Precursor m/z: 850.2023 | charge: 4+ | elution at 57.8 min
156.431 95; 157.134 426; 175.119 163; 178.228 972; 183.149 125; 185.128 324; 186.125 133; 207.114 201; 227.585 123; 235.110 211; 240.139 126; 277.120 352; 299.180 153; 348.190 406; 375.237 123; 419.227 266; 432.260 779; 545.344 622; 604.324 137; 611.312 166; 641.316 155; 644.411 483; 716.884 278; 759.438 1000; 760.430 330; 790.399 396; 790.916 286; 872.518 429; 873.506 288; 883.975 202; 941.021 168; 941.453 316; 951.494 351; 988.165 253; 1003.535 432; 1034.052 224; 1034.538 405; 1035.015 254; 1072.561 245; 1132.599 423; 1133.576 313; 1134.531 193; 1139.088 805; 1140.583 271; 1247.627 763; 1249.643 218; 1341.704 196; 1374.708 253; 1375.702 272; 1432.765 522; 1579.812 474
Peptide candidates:
  LAYAQGLFEKPISVDSVFGKDEMIDVIGVTR (confidence 0.99)
Chemical formula: C154H245N37O47S | Monoisotopic mass: 3396.7639 Da | Precursor error: +4.8 ppm | Explained intensity: 59% | Cleavages seen: 16 of 30 | Protein match: Uncharacterized protein (I4F81_005232, A0ACC3BXK9) | Residues: 191-221 | Precursor neutral mass: 3396.780 Da | Residues the ladder does not order: L1-A2, Q5-K10, P11-V17, E22-M23, V29-T30
Annotation: y_1 = 175.119; y_3 = 375.237; y_4 = 432.260; y_5 = 545.344; y_6 = 644.411; y_7 = 759.438; y_8 = 872.518; y_10 = 1132.599; y_11 = 1247.627; y_12 = 1375.702; y_13 = 1432.765; y_13 2+ = 716.884; y_14 = 1579.812; y_14 2+ = 790.399; y_21 2+ = 1139.088; b_2 = 185.128; b_3 = 348.190; b_4 = 419.227; b_21 2+ = 1133.576; b_19-NH3 2+ = 1003.535; a_2 = 157.134; int FE = 277.120

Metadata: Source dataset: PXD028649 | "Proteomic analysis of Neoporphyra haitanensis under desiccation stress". Sample: Pyropia haitanensis. Sample details: material: thalli; treatment: hydrated (control). The protease used was trypsin. Tandem mass spectra were obtained on Orbitrap Fusion Lumos by means of HCD fragmentation.